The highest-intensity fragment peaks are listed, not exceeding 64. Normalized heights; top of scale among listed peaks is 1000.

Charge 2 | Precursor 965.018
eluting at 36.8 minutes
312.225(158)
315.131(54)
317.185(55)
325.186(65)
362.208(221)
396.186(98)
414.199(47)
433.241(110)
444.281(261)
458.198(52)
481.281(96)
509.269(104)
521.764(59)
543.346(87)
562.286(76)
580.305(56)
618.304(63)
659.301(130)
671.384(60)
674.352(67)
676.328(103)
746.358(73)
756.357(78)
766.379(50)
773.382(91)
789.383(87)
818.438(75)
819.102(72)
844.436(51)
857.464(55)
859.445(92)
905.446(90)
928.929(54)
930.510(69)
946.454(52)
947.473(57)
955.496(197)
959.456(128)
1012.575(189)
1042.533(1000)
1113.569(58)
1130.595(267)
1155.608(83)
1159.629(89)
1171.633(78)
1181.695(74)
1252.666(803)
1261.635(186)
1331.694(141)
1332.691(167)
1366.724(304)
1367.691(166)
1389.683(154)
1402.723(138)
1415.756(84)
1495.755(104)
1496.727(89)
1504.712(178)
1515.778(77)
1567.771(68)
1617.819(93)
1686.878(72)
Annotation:
b3: 312.225
y5: 618.304
y6: 746.358
y7: 859.445
y8-NH3: 955.496
y10-NH3: 1113.569
y10: 1130.595
y11: 1261.635
y12: 1332.691
y13: 1389.683
y14: 1504.712
y15: 1617.819
Leading candidate: VLVLDGAMGTLLQNEDLK
Confidence: 99%
Other possibilities: none
PTMs: none | Chemical formula: C84H145N21O28S | Explained intensity: 21% | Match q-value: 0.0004 | Protein match: Methionine synthase (metH, Q1DAW7) | Organism: Myxococcus xanthus | Neutral mass: 1928.021 Da | Residues the ladder does not order: V1-V3, G9-L11, N14-K18

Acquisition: Sample species: Myxococcus xanthus DK 1622. Experimental condition: strain: DK1622 background; material: cells. The protease here was trypsin. Instrument: Orbitrap Exploris 480 (fragmentation by HCD).